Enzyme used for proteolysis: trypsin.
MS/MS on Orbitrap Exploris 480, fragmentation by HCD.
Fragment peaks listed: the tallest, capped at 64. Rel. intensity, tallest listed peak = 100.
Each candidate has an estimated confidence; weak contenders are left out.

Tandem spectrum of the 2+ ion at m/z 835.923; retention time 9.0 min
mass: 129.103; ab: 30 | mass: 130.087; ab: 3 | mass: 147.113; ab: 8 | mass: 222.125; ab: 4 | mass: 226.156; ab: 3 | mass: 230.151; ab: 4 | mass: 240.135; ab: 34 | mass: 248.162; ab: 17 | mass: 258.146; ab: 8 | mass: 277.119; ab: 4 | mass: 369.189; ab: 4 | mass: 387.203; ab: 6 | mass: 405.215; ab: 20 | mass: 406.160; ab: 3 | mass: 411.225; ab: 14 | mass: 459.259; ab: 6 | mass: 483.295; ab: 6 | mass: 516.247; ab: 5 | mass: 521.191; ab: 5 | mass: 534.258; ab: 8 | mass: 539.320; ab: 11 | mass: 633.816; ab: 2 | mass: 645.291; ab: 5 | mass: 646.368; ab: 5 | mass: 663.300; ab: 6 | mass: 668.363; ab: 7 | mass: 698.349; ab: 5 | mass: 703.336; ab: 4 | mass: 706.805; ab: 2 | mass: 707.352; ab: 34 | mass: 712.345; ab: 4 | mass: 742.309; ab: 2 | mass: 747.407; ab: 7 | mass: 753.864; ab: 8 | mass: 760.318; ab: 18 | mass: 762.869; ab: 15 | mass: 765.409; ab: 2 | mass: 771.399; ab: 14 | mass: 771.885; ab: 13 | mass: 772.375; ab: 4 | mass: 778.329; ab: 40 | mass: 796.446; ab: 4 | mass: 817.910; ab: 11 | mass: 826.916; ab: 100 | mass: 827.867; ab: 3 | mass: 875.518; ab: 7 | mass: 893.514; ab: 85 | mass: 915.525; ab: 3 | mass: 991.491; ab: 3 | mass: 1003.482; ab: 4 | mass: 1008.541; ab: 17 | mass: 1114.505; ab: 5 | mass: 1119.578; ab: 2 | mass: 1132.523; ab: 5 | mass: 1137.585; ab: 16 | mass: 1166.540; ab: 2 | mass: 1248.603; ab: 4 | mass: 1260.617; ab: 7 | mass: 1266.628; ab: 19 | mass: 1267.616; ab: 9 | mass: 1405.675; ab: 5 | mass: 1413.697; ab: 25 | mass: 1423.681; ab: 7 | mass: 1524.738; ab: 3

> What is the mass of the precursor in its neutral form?
By the relation M = (m/z − 1.00728) × 2, M is 1669.831 Da.

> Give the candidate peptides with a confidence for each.
EKFEEDPKEKYTK
Confidence in the match: 99%

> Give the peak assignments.
129.103 is y1-H2O+; 130.087 is y1-NH3+; 147.113 is y1+; 226.156 is internal PK; 230.151 is a2+; 240.135 is b2-H2O+; 248.162 is y2+; 258.146 is b2+; 277.119 is internal FE; 387.203 is b3-H2O+; 405.215 is b3+; 406.160 is internal FEE; 411.225 is y3+; 483.295 is internal PKEK; 516.247 is b4-H2O+; 521.191 is internal FEED; 534.258 is b4+; 539.320 is y4+; 633.816 is y10++; 645.291 is b5-H2O+; 663.300 is b5+; 668.363 is y5+; 698.349 is y11-H2O++; 703.336 is b11-H2O++; 707.352 is y11++; 712.345 is b11++; 747.407 is internal PKEKYT; 753.864 is b12-H2O++; 760.318 is b6-H2O+; 762.869 is b12++; 771.399 is y12++; 778.329 is b6+; 826.916 is prec-H2O++; 893.514 is y7+; 1003.482 is b8+; 1008.541 is y8+; 1114.505 is b9-H2O+; 1119.578 is y9-H2O+; 1132.523 is b9+; 1137.585 is y9+; 1260.617 is b10+; 1266.628 is y10+; 1405.675 is b11-H2O+; 1413.697 is y11+; 1423.681 is b11+; 1524.738 is b12+

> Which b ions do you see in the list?
b2, b3, b4, b5, b6, b8, b9, b10, b11 and b12.

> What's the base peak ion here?
At m/z 826.916: prec-H2O++, corresponding to the whole peptide after loss of water.

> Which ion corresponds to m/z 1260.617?
m/z 1260.617 is identified as b10+, representing the first 10 residues (EKFEEDPKEK), charge 1+.

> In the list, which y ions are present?
y1, y2, y3, y4, y5, y7, y8, y9, y10, y11 and y12.